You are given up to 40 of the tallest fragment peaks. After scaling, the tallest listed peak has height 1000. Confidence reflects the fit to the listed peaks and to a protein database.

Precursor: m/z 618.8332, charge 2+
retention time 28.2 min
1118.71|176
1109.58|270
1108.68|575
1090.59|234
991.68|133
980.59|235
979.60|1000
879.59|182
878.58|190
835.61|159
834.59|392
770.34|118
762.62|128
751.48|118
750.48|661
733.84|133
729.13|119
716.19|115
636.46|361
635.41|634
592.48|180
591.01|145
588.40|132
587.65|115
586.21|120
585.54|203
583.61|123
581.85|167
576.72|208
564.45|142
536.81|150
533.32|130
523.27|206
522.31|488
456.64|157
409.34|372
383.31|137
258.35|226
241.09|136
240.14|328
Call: KETQDILYAR (near certain, 99%)
Modifications: none
Matched intensity: 58%
Backbone bonds with an ion: 8 of 9
Order taken from the database: A9-R10
Peak identities:
1118.71|176 [unassigned]
1109.58|270 [y_9 iso1]
1108.68|575 [y_9]
1090.59|234 [y_9-H2O]
991.68|133 [b_8]
980.59|235 [y_8 iso1]
979.60|1000 [y_8]
879.59|182 [unassigned]
878.58|190 [y_7]
835.61|159 [unassigned]
834.59|392 [unassigned]
770.34|118 [unassigned]
762.62|128 [unassigned]
751.48|118 [y_6 iso1]
750.48|661 [y_6]
733.84|133 [unassigned]
729.13|119 [unassigned]
716.19|115 [unassigned]
636.46|361 [unassigned]
635.41|634 [y_5]
592.48|180 [unassigned]
591.01|145 [unassigned]
588.40|132 [unassigned]
587.65|115 [unassigned]
586.21|120 [unassigned]
585.54|203 [unassigned]
583.61|123 [unassigned]
581.85|167 [unassigned]
576.72|208 [unassigned]
564.45|142 [unassigned]
536.81|150 [unassigned]
533.32|130 [unassigned]
523.27|206 [y_4 iso1]
522.31|488 [y_4]
456.64|157 [unassigned]
409.34|372 [y_3]
383.31|137 [unassigned]
258.35|226 [b_2]
241.09|136 [unassigned]
240.14|328 [b_2-H2O]

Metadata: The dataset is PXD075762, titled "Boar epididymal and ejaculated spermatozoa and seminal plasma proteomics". The analysed material came from Sus scrofa domesticus. Conditions of this sample: strain: Pietrain; material: epididymal spermatozoa; health: mature fertile; fraction: gel band 14; extract: SDS extraction, SDS-PAGE in-gel tryptic digest. Protease: trypsin. Instrument: LTQ Orbitrap Velos, CID. Expect fragment mass errors of up to 0.5 m/z.